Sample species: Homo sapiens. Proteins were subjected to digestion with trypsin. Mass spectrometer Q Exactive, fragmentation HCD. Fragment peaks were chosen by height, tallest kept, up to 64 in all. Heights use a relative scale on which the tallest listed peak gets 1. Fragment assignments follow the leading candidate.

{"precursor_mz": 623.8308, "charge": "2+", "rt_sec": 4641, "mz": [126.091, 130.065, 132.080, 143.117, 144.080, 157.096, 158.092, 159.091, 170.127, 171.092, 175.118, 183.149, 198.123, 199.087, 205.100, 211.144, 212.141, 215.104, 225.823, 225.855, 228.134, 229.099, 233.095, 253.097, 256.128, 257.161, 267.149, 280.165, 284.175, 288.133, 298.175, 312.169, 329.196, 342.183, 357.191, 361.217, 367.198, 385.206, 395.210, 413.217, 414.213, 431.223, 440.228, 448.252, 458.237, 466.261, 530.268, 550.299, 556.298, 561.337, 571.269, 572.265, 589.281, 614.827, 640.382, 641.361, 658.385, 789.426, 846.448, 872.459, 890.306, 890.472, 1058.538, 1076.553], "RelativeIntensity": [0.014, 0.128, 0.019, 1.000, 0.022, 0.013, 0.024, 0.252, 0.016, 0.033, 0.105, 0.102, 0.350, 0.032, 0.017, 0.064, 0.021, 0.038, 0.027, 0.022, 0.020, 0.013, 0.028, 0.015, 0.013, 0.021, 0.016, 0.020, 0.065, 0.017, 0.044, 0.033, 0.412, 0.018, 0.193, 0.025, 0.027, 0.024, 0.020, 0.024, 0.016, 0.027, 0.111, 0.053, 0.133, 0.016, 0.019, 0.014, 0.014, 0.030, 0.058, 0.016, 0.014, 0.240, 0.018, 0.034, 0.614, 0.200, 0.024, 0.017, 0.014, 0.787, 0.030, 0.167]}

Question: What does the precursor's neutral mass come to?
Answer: 1245.647 Da, found by subtracting 1.00728 from the m/z and multiplying the difference by 2.

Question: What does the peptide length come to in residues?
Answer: 10 residues.

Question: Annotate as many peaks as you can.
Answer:
- y1, 175.118
- y3, 361.217
- y4, 448.252
- y5, 561.337
- y6, 658.385
- y7, 789.426
- y8, 890.472
- y9, 1076.553
- b2, 357.191
- b3, 458.237
- b4, 589.281
- y1-NH3, 158.092
- y2-NH3, 257.161
- y4-NH3, 431.223
- y6-H2O, 640.382
- y6-NH3, 641.361
- y8-H2O, 872.459
- y9-H2O, 1058.538
- y9-NH3 2+, 530.268
- b3-H2O, 440.228
- b4-H2O, 571.269
- a1, 143.117
- a2, 329.196
- precursor-H2O 2+, 614.827
- PI-CO internal, 183.149
- TM-CO internal, 205.100
- PI internal, 211.144
- MP internal, 229.099
- TM internal, 233.095
- PIS-H2O internal, 280.165
- WT internal, 288.133
- PIS internal, 298.175
- MPI internal, 342.183
- PISS internal, 385.206
- imm W, 159.091

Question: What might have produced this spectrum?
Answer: (cam)-LWTMPISSVR
Estimated confidence: fairly high

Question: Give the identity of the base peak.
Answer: m/z 143.117 corresponds to a1, i.e. the first residue (L), charge 1+, minus CO.

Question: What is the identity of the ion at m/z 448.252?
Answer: Ion y4 is the peak at m/z 448.252: the last 4 residues (SSVR), charge 1+.